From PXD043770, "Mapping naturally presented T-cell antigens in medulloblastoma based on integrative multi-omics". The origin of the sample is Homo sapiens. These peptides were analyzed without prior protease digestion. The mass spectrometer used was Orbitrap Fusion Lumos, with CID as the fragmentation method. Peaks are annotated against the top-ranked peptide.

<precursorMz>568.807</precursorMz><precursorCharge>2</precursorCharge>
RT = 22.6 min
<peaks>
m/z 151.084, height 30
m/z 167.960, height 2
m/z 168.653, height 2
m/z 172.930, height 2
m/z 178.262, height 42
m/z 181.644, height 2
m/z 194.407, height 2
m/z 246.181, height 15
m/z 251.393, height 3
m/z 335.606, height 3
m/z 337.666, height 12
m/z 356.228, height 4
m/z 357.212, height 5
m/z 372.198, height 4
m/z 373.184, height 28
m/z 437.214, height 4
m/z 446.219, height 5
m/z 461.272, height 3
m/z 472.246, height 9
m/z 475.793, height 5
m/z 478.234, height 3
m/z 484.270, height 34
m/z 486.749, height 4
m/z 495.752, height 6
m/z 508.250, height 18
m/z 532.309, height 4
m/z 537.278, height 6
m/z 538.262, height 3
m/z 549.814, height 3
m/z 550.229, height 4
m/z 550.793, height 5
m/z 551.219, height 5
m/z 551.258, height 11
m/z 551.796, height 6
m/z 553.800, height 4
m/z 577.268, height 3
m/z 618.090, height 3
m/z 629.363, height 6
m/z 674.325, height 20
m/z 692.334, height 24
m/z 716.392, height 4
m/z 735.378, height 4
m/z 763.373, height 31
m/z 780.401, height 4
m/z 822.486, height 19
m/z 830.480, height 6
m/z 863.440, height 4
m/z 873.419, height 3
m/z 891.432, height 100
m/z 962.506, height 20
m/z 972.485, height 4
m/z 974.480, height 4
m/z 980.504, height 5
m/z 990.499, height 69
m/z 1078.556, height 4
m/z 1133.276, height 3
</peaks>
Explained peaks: 246.181 y2 | 532.309 y5 | 629.363 y6 | 716.392 y7 | 980.504 y9 | 508.250 b4 | 692.334 b6 | 763.373 b7 | 891.432 b8 | 446.219 b8^2+ | 990.499 b9 | 495.752 b9^2+ | 356.228 y3-H2O | 357.212 y3-NH3 | 674.325 b6-H2O | 337.666 b6-H2O^2+ | 373.184 b7-H2O^2+ | 873.419 b8-H2O | 437.214 b8-H2O^2+ | 972.485 b9-H2O | 486.749 b9-H2O^2+ | 735.378 a7 | 863.440 a8 | 962.506 a9
Leading candidate: RTYSPSAQVK (confidence 0.99)
Chemical formula: C49H81N15O16
Calculated monoisotopic mass: 1135.5986 Da
Intensity explained: 62%
Bond coverage: 8 of 9
Species: Homo sapiens
Order not shown by the fragments: T2-Y3